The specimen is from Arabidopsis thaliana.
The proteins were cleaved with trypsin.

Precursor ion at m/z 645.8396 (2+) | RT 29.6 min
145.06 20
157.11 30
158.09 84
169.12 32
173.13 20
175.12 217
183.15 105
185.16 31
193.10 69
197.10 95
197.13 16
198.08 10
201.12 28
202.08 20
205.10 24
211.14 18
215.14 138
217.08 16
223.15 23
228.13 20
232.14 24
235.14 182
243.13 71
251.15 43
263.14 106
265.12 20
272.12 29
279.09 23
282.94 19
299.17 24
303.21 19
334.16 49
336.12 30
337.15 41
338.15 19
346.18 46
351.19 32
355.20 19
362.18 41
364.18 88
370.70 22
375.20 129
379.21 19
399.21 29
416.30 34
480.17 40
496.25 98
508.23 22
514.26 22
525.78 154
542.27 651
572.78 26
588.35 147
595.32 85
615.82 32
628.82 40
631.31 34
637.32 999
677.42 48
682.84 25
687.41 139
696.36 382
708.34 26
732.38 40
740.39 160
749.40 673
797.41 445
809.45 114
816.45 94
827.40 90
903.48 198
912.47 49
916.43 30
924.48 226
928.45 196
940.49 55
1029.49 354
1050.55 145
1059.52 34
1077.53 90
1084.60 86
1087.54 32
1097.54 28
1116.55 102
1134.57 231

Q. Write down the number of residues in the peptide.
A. Length: 11 residues.

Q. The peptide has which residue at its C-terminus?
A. R, that is, arginine.

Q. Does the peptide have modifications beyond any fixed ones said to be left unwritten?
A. No modifications to list.

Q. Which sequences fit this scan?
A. RGHIGLDYFGR
Confidence: near certain

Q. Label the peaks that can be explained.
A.
y1-H2O	157.11
y1-NH3	158.09
y1	175.12
b2-NH3	197.10
int. HI-CO	223.15
y2	232.14
int. HI	251.15
int. DY	279.09
b3-NH3	334.16
b3	351.19
y3-NH3	362.18
b7^2	375.20
y3	379.21
y4	542.27
p-NH3^2	637.32
b7-NH3	732.38
b7	749.40
y7	827.40
b8	912.47
y8	940.49
y9	1077.53
b10	1116.55
y10	1134.57

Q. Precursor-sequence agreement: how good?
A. Referenced to the computed m/z of 645.8387, the error is +1.4 ppm.

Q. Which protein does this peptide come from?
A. Probable alpha,alpha-trehalose-phosphate synthase [UDP-forming] 8 (TPS8, Q0WUI9), residues 283 to 293; the same sequence is also encoded elsewhere (other genes: 5).

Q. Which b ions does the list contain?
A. b3, b7, b8 and b10.